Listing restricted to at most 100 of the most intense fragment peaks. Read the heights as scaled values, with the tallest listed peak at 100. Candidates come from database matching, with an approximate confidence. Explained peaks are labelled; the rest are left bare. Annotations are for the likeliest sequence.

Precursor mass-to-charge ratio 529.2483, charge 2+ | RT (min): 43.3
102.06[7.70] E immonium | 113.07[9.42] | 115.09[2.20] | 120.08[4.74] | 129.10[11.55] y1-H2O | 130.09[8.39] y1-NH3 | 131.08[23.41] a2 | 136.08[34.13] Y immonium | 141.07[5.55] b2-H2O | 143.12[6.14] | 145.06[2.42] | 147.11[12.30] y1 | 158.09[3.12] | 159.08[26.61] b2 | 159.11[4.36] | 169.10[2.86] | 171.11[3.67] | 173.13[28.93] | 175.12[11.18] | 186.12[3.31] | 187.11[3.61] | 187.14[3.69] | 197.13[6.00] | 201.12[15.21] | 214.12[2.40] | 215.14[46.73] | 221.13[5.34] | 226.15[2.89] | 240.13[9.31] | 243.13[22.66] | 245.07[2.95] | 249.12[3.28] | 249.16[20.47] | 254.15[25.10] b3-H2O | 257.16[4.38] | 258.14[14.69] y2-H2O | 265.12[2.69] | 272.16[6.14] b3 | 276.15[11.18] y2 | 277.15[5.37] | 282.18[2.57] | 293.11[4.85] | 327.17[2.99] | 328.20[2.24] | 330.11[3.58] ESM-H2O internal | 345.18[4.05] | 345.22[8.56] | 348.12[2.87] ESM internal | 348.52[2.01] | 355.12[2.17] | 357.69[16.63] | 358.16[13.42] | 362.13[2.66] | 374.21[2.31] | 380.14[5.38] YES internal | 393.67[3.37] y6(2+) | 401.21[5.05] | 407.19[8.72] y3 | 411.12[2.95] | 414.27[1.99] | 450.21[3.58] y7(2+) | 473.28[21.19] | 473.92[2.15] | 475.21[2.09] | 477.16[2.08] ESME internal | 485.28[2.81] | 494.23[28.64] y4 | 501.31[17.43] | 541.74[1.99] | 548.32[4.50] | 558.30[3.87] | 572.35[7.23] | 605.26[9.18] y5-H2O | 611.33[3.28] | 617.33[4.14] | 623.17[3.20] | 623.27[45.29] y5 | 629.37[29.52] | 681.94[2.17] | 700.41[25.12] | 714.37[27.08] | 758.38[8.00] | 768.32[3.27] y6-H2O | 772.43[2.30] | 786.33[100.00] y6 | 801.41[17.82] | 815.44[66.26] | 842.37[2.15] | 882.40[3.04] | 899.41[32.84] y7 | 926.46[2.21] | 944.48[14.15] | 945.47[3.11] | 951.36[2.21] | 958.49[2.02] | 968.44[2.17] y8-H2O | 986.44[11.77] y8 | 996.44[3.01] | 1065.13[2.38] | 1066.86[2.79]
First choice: ASLYESMEK - 0.99
PTMs: none; Elemental formula: C45H72N10O17S; Monoisotopic mass: 1056.4798 Da; Precursor neutral mass: 1056.482 Da

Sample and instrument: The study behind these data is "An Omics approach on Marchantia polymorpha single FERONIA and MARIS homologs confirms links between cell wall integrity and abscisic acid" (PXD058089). Biological source: Marchantia polymorpha. Experimental condition: run type: fraction series; material: thallus with rhizoids; pooled conditions: Tak-1, Tak-2, Mpfer-1, Mpmri-1; extract: strong cation exchange fractionation; fraction: SCX fraction 5. Cleaved with trypsin. Setup: Q Exactive Plus, HCD.